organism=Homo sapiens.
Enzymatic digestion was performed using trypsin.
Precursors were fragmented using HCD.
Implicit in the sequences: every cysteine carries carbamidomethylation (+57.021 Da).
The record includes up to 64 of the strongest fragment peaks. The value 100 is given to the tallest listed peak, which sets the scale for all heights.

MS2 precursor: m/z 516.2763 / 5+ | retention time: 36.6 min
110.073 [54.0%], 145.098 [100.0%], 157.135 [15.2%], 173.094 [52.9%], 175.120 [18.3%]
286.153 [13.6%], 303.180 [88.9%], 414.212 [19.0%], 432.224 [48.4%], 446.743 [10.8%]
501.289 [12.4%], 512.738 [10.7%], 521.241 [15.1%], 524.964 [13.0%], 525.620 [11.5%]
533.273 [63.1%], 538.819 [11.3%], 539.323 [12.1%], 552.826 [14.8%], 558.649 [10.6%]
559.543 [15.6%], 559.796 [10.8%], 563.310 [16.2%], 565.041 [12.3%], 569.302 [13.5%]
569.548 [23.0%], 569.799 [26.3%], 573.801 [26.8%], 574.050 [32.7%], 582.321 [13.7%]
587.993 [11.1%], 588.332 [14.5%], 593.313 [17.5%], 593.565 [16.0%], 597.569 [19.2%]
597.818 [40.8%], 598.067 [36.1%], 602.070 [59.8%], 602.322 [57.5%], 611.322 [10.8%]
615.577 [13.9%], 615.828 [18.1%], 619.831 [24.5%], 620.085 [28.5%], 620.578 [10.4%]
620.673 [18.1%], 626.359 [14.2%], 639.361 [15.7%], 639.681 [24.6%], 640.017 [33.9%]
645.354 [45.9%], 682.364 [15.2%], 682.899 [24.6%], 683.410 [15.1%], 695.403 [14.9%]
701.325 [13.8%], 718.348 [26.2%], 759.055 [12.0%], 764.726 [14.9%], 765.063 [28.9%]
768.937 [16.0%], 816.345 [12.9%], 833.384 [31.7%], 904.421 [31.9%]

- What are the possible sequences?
  TAIGHDRKGQLVLFHADGQTEQR, 98%

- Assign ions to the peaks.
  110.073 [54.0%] [H immonium], 145.098 [100.0%] [a2], 157.135 [15.2%] [n/a], 173.094 [52.9%] [b2], 175.120 [18.3%] [y1]
286.153 [13.6%] [y2-NH3], 303.180 [88.9%] [y2], 414.212 [19.0%] [y3-H2O], 432.224 [48.4%] [y3], 446.743 [10.8%] [n/a]
501.289 [12.4%] [n/a], 512.738 [10.7%] [y9-NH3²⁺], 521.241 [15.1%] [y9²⁺], 524.964 [13.0%] [n/a], 525.620 [11.5%] [n/a]
533.273 [63.1%] [y4], 538.819 [11.3%] [n/a], 539.323 [12.1%] [n/a], 552.826 [14.8%] [n/a], 558.649 [10.6%] [b15³⁺]
559.543 [15.6%] [n/a], 559.796 [10.8%] [n/a], 563.310 [16.2%] [n/a], 565.041 [12.3%] [n/a], 569.302 [13.5%] [n/a]
569.548 [23.0%] [n/a], 569.799 [26.3%] [n/a], 573.801 [26.8%] [n/a], 574.050 [32.7%] [n/a], 582.321 [13.7%] [b16³⁺]
587.993 [11.1%] [n/a], 588.332 [14.5%] [n/a], 593.313 [17.5%] [n/a], 593.565 [16.0%] [n/a], 597.569 [19.2%] [n/a]
597.818 [40.8%] [n/a], 598.067 [36.1%] [n/a], 602.070 [59.8%] [n/a], 602.322 [57.5%] [n/a], 611.322 [10.8%] [n/a]
615.577 [13.9%] [n/a], 615.828 [18.1%] [n/a], 619.831 [24.5%] [n/a], 620.085 [28.5%] [n/a], 620.578 [10.4%] [n/a]
620.673 [18.1%] [b17³⁺], 626.359 [14.2%] [n/a], 639.361 [15.7%] [n/a], 639.681 [24.6%] [b18³⁺], 640.017 [33.9%] [b18³⁺ M+1]
645.354 [45.9%] [n/a], 682.364 [15.2%] [b19³⁺], 682.899 [24.6%] [n/a], 683.410 [15.1%] [n/a], 695.403 [14.9%] [b13²⁺]
701.325 [13.8%] [y6-NH3], 718.348 [26.2%] [y6], 759.055 [12.0%] [b21³⁺], 764.726 [14.9%] [y20³⁺], 765.063 [28.9%] [y20³⁺ M+1]
768.937 [16.0%] [b14²⁺], 816.345 [12.9%] [y7-NH3], 833.384 [31.7%] [y7], 904.421 [31.9%] [y8]

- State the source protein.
  N-acetylglucosamine-1-phosphodiester alpha-N-acetylglucosaminidase (NAGPA, Q9UK23), residues 241 to 263.

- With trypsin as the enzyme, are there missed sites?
  2 (after R7 and K8).

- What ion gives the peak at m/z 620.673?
  The peak at m/z 620.673 is assigned to b17³⁺, which represents the first 17 residues (TAIGHDRKGQLVLFHAD), charge 3+.

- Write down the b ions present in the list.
  b2, b13, b14, b15, b16, b17, b18, b19 and b21.